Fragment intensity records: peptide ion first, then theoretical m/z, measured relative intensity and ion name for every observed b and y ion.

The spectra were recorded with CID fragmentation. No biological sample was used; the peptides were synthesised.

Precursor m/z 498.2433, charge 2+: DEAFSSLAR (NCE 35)
175.119 | 6 [y1]
245.077 | 45 [b2]
246.156 | 17 [y2]
316.114 | 56 [b3]
340.690 | 1 [y6^2]
359.240 | 11 [y3]
376.208 | 4 [y7^2]
440.730 | 14 [y8^2]
446.272 | 29 [y4]
463.182 | 44 [b4]
533.304 | 100 [y5]
550.214 | 16 [b5]
637.246 | 5 [b6]
680.373 | 80 [y6]
750.330 | 9 [b7]
751.410 | 49 [y7]
821.368 | 7 [b8]

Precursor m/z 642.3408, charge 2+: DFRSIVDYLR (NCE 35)
451.266 | 18 [y3]
498.743 | 1 [b8^2]
506.236 | 2 [b4]
511.293 | 2 [y8^2]
584.827 | 100 [y9^2]
665.362 | 1 [y5]
718.388 | 7 [b6]
833.415 | 15 [b7]
865.478 | 4 [y7]
1109.563 | 2 [b9]

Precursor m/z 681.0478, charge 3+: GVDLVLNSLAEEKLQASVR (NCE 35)
272.124 | 11 [b3]
274.187 | 2 [y2]
280.661 | 2 [y5^2]
337.203 | 2 [y6^2]
361.219 | 10 [y3]
385.208 | 17 [b4]
432.257 | 21 [y4]
484.277 | 29 [b5]
530.293 | 1 [y9^2]
560.315 | 21 [y5]
565.812 | 4 [y10^2]
597.361 | 21 [b6]
665.870 | 6 [y12^2]
673.399 | 11 [y6]
684.872 | 1 [b13^2]
711.404 | 2 [b7]
722.891 | 96 [y13^2]
741.414 | 10 [b14^2]
779.433 | 100 [y14^2]
798.436 | 7 [b8]
801.494 | 1 [y7]
805.443 | 14 [b15^2]
828.968 | 39 [y15^2]
840.962 | 9 [b16^2]
884.478 | 3 [b17^2]
885.510 | 18 [y16^2]
930.537 | 1 [y8]
934.012 | 5 [b18^2]
943.023 | 57 [y17^2]
1368.737 | 1 [b13]